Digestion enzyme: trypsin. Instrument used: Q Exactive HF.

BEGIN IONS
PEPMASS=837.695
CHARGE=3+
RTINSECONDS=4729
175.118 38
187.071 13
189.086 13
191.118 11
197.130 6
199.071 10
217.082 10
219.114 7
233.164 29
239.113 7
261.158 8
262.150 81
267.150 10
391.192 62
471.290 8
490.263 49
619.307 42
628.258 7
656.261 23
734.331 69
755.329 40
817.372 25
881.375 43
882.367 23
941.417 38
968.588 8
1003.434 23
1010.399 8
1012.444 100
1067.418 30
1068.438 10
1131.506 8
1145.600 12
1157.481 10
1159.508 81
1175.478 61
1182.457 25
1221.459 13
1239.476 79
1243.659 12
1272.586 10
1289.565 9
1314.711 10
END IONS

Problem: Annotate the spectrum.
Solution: 175.118 (y1 +R), 262.150 (y2 +S), 391.192 (y3 +E), 490.263 (y4 +V), 619.307 (y5 +E), 734.331 (y6 +D), 881.375 (y7 +M[+15.9949]), 1010.399 (y8 +E), 1067.418 (y9 +G), 1182.457 (y10 +D), 1239.476 (y11 +G), 217.082 (b2 +DT), 656.261 (b6), 755.329 (b7 +V), 941.417 (b8 +W), 1012.444 (b9 +A), 1159.508 (b10 +F), 1272.586 (b11 +L), 817.372 (y7-CH4SO), 1003.434 (y9-CH4SO), 1175.478 (y11-CH4SO), 1221.459 (y11-H2O), 199.071 (b2-H2O), 189.086 (a2), 187.071 (int. GE), 191.118 (int. AF-CO), 219.114 (int. AF), 233.164 (int. FL-CO), 261.158 (int. FL)

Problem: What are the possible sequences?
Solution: DTSQSHVWAFLGDGEM[+15.9949]DEVESR
Conf.: very high, 99%

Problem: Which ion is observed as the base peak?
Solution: Peak at m/z 1012.444, assigned b9: the first 9 residues (DTSQSHVWA), charge 1+.